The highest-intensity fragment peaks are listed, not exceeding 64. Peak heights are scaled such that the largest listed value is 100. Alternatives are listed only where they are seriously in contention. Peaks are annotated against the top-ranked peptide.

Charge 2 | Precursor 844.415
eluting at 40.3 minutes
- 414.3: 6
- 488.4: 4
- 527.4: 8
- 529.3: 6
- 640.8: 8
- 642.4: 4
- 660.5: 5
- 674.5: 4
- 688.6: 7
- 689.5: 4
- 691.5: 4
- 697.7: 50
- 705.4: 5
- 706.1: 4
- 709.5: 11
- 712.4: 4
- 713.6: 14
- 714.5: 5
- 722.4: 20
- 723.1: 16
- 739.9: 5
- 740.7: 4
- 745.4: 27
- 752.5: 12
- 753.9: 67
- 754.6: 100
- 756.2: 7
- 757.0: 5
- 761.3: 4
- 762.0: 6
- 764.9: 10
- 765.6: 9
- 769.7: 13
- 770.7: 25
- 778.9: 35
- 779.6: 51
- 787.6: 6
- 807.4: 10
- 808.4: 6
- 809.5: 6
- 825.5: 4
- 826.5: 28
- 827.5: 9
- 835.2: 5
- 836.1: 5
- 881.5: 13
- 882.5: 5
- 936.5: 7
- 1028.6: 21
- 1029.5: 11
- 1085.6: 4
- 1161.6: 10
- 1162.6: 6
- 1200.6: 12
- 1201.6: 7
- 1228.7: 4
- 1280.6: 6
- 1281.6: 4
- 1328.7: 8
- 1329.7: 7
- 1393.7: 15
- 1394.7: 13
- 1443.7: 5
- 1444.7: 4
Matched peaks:
* 414.3 = b3
* 488.4 = y4
* 527.4 = b4
* 642.4 = y6-H2O
* 660.5 = y6
* 722.4 = b12 2+
* 752.5 = b6
* 778.9 = b13 2+ or y13-H2O 2+
* 807.4 = y7
* 808.4 = y7 iso1
* 881.5 = b7
* 882.5 = b7 iso1
* 936.5 = y8
* 1028.6 = b8
* 1029.5 = b8 iso1
* 1085.6 = b9
* 1161.6 = y10
* 1162.6 = y10 iso1
* 1200.6 = b10
* 1201.6 = b10 iso1
* 1328.7 = b11
* 1329.7 = b11 iso1
* 1393.7 = y12-H2O
* 1443.7 = b12
* 1444.7 = b12 iso1
Ranked matches: {"IYHLPQEFGDQDLL": 0.50, "IYHLPQEFGDQDIL": 0.50}
These differ only by I and L, which have the same mass.
Neutral mass: 1686.815 Da

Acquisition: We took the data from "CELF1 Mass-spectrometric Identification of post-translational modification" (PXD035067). In terms of species, the sample is from Homo sapiens. Sample conditions: strain: MCF-10A; material: cells, GFP-CELF1 immunoprecipitate gel band; genotype: overexpression of GFP-tagged wild-type CELF1; extract: chymotrypsin digest. Proteins were digested with chymotrypsin. Mass spectrometer Orbitrap Fusion Lumos, fragmentation CID. Fragment masses are of low resolution, good to about 0.5 m/z.